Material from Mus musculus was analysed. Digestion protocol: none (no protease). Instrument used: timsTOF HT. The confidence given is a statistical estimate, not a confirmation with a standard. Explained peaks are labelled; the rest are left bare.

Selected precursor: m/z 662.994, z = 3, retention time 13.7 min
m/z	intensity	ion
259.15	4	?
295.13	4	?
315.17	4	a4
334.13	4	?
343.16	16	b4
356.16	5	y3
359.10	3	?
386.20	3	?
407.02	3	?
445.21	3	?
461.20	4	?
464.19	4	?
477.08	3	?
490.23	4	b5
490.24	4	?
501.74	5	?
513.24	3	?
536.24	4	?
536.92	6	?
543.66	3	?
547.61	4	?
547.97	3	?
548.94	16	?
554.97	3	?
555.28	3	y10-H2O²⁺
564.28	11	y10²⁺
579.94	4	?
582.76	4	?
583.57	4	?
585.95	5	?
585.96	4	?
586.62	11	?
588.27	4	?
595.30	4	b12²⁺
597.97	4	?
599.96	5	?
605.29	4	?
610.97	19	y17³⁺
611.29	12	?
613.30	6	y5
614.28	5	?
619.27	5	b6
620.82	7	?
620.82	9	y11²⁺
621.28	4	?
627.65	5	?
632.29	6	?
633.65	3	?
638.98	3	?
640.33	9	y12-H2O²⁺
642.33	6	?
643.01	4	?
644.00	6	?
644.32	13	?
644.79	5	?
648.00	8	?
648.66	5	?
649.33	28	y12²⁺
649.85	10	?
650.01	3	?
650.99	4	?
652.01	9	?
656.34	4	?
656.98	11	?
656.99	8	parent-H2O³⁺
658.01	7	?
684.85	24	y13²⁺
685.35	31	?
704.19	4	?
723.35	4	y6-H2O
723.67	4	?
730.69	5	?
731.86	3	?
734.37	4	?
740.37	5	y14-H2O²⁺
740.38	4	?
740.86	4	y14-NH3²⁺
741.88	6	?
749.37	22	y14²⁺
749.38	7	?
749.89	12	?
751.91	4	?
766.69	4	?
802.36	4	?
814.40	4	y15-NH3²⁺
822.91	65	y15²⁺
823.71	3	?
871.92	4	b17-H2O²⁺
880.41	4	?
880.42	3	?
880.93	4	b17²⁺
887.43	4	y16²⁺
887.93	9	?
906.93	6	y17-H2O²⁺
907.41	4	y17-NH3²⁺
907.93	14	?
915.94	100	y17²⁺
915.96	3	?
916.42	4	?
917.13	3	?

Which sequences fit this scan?
GVGEFEAGISKNGQTREHA
Conf.: 0.99